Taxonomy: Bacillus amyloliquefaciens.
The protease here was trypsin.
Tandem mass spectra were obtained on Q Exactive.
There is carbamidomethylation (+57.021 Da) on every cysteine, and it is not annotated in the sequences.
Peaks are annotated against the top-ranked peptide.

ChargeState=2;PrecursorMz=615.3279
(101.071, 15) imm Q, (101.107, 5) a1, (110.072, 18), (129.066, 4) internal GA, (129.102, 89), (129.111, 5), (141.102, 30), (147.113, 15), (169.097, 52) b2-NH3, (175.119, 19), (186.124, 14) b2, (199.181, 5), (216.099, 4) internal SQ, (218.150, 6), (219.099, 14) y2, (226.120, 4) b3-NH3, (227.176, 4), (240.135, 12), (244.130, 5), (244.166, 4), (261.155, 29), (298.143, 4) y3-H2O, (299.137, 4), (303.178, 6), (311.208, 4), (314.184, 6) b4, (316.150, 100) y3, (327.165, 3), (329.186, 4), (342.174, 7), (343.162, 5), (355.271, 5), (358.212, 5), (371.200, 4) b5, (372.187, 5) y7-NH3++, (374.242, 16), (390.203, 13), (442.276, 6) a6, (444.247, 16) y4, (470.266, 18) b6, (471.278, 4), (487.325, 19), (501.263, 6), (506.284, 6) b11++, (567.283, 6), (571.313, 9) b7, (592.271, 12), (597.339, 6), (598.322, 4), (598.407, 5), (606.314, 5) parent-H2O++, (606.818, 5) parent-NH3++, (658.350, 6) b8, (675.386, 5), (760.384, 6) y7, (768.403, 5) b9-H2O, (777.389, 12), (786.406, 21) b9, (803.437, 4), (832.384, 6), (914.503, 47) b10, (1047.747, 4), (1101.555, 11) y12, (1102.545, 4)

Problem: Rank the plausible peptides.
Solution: KGGAGVTSQKPAE
Chance of being right: 99%
Also possible: n/a

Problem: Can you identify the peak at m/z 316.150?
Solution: m/z 316.150 is assigned as y3, that is, the last 3 residues (PAE), charge 1+.

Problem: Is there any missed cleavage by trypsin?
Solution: The peptide has 1, after K1.

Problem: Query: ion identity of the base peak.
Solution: m/z 316.150 = y3; the last 3 residues (PAE), charge 1+.